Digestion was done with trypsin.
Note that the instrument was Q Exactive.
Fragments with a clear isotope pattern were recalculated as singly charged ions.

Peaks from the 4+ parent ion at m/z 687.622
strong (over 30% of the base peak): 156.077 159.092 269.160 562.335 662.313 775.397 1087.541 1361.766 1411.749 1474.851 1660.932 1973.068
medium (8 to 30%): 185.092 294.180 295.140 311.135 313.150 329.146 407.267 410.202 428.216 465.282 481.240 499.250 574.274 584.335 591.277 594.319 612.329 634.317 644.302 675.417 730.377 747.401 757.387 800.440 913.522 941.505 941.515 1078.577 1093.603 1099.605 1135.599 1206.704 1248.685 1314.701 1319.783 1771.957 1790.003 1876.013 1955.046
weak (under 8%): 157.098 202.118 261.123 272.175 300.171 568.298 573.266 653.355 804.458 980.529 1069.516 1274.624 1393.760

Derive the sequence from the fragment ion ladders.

Since the precursor at m/z 687.622 has charge 4+, its neutral mass is 2746.459 Da.

y ladder, starting at 19.018 for water plus a proton, read from the C-terminus:
y1 156.077: +137.059 = H
y2 269.160: +113.083 = L/I
y4 465.282: +196.122 = a gap, perhaps P + V
y5 562.335: +97.053 = P
y6 675.417: +113.082 = L/I
y7 804.458: +129.041 = E
y8 941.515: +137.057 = H
y9 1078.577: +137.062 = H
y10 1135.599: +57.022 = G
y11 1248.685: +113.086 = L/I
y12 1361.766: +113.081 = L/I
y13 1474.851: +113.085 = L/I
y14 1660.932: +186.081 = W
y16 1876.013: +215.081 = a gap, perhaps N + T, or Q + S
y17 1973.068: +97.055 = P
Gap from the last y ion to MH+: 774.40 = an unresolved gap

b-ion ladder, read starting at the N-terminus, from a single proton (1.007):
b2 261.123: +260.116 = a gap, perhaps L/I + M(+15.99), or P + Y
b? 591.277: +330.154 = an unresolved gap
b? 662.313: +71.036 = A
b? 775.397: +113.084 = L/I
b? 1087.541: +312.144 = an unresolved gap

Result: <gap 260.116><gap 330.154>ALP<gap 215.081>WLLLGHHELP<gap 196.122>LH, incomplete where a mass is shown. L is written for L/I.

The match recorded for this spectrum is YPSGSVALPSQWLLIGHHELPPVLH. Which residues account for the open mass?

260.116 = YP (calculated 260.116)
330.154 = SGSV (calculated 330.154)
215.081 = SQ (calculated 215.091)
196.122 = PV (calculated 196.121)
Whole peptide: calculated 2746.460 Da, measured 2746.459.

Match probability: 0.99
Fragment assignments: y1 156.077; int(PS-CO) 157.098; Imm-W 159.092; int(PS) 185.092; b2 261.123; y2 269.160; int(WL-CO) 272.175; int(PPV) 294.180; int(PSQ-H2O) 295.140; int(WL) 300.171; int(PSQ) 313.150; int(PSGS) 329.146; int(LPPV) 407.267; int(PSGSV) 428.216; y4 465.282; int(PSGSVA) 499.250; y5 562.335; y10++ 568.298; b6-H2O 573.266; b6 591.277; a7 634.317; b7-H2O 644.302; b7 662.313; y6 675.417; a8 747.401; b8-H2O 757.387; b8 775.397; y7 804.458; y8 941.515; y9 1078.577; b11 1087.541; y10 1135.599; y11 1248.685; y12 1361.766; y13 1474.851; y14 1660.932; y15-NH3 1771.957; y16 1876.013; y17-H2O 1955.046; y17 1973.068